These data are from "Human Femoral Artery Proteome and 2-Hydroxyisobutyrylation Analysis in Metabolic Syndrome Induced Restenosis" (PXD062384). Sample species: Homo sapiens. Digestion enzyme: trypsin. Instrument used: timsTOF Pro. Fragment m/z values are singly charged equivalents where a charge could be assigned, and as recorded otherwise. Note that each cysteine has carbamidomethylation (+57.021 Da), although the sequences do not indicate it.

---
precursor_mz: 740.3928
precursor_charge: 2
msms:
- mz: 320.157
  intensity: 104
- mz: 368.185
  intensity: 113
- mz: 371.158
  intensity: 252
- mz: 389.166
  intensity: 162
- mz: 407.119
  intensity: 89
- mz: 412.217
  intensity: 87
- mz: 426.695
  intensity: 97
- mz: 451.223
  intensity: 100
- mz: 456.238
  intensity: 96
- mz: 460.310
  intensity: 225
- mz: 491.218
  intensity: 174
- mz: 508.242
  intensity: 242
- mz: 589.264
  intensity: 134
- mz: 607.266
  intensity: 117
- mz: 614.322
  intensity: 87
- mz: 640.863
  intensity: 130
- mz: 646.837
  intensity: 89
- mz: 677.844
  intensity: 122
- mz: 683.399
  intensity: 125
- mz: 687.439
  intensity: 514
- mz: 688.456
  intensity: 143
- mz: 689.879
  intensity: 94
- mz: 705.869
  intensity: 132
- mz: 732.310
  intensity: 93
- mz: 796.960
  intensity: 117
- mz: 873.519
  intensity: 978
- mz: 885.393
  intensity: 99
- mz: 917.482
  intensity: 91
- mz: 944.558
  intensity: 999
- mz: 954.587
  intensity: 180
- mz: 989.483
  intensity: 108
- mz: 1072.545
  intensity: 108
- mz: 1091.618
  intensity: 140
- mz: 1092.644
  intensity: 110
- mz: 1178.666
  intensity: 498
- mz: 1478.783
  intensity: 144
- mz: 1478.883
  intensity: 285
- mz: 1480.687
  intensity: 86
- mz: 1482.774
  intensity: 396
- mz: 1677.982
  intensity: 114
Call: ATESFAWNITVLK (prob. 99%)
Calculated monoisotopic mass: 1478.7769 Da | Intensity explained: 50% | Cleavages seen: 6 of 12 | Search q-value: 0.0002 | Taxon: Homo sapiens | Measured neutral mass: 1478.771 Da
Peak labels: {"371.16": "b4-H2O", "389.17": "b4", "460.31": "y4", "589.26": "b6-H2O", "607.27": "b6", "687.44": "y6", "873.52": "y7", "944.56": "y8", "1091.62": "y9", "1178.67": "y10"}